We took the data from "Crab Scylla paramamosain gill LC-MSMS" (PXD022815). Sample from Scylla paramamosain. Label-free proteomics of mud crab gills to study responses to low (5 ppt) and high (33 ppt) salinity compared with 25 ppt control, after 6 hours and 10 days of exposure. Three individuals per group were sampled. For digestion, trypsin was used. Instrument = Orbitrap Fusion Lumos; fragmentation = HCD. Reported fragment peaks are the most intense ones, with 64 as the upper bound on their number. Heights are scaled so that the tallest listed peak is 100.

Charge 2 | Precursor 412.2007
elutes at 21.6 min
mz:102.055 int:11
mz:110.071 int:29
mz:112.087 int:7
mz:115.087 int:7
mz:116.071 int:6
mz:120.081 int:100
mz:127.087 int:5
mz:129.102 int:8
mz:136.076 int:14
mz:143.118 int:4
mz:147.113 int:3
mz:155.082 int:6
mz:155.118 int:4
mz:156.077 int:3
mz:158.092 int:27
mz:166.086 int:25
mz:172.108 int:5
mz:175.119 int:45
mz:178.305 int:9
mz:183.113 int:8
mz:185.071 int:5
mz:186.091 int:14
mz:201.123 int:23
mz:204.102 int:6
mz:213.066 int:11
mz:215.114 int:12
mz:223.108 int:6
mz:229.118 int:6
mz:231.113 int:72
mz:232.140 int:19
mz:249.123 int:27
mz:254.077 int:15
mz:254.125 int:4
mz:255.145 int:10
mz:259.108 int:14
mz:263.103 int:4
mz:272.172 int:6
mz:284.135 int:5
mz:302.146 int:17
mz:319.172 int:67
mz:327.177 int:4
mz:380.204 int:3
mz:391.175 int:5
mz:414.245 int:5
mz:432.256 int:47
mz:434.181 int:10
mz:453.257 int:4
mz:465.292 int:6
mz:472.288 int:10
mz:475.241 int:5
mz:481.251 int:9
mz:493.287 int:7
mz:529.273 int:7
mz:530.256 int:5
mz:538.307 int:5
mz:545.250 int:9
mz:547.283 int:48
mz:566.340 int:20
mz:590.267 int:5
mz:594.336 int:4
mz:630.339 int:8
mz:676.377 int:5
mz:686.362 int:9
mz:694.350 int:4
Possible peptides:
1. EFDLSGR | secure, 99%
Mods: none | Chemical formula: C35H54N10O13 | Calculated monoisotopic mass: 822.3872 Da | Explained intensity: 55% | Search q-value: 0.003 | Cleavage: one end was not made by the enzyme | Stretches of unproven order: none
Annotated peaks:
mz:102.055 int:11 <a1>
mz:110.071 int:29 <unassigned>
mz:112.087 int:7 <imm. R-NH3>
mz:115.087 int:7 <unassigned>
mz:116.071 int:6 <unassigned>
mz:120.081 int:100 <imm. F>
mz:127.087 int:5 <unassigned>
mz:129.102 int:8 <unassigned>
mz:136.076 int:14 <unassigned>
mz:143.118 int:4 <unassigned>
mz:147.113 int:3 <unassigned>
mz:155.082 int:6 <unassigned>
mz:155.118 int:4 <unassigned>
mz:156.077 int:3 <unassigned>
mz:158.092 int:27 <y1-NH3>
mz:166.086 int:25 <unassigned>
mz:172.108 int:5 <unassigned>
mz:175.119 int:45 <y1>
mz:178.305 int:9 <unassigned>
mz:183.113 int:8 <LS-H2O internal>
mz:185.071 int:5 <unassigned>
mz:186.091 int:14 <unassigned>
mz:201.123 int:23 <LS internal>
mz:204.102 int:6 <unassigned>
mz:213.066 int:11 <unassigned>
mz:215.114 int:12 <y2-NH3>
mz:223.108 int:6 <unassigned>
mz:229.118 int:6 <DL internal>
mz:231.113 int:72 <unassigned>
mz:232.140 int:19 <y2>
mz:249.123 int:27 <a2>
mz:254.077 int:15 <unassigned>
mz:254.125 int:4 <unassigned>
mz:255.145 int:10 <unassigned>
mz:259.108 int:14 <b2-H2O>
mz:263.103 int:4 <FD internal>
mz:272.172 int:6 <unassigned>
mz:284.135 int:5 <unassigned>
mz:302.146 int:17 <y3-NH3>
mz:319.172 int:67 <y3>
mz:327.177 int:4 <unassigned>
mz:380.204 int:3 <unassigned>
mz:391.175 int:5 <unassigned>
mz:414.245 int:5 <y4-H2O>
mz:432.256 int:47 <y4>
mz:434.181 int:10 <unassigned>
mz:453.257 int:4 <unassigned>
mz:465.292 int:6 <unassigned>
mz:472.288 int:10 <unassigned>
mz:475.241 int:5 <unassigned>
mz:481.251 int:9 <unassigned>
mz:493.287 int:7 <unassigned>
mz:529.273 int:7 <y5-H2O>
mz:530.256 int:5 <y5-NH3>
mz:538.307 int:5 <unassigned>
mz:545.250 int:9 <unassigned>
mz:547.283 int:48 <y5>
mz:566.340 int:20 <unassigned>
mz:590.267 int:5 <unassigned>
mz:594.336 int:4 <unassigned>
mz:630.339 int:8 <unassigned>
mz:676.377 int:5 <unassigned>
mz:686.362 int:9 <unassigned>
mz:694.350 int:4 <y6>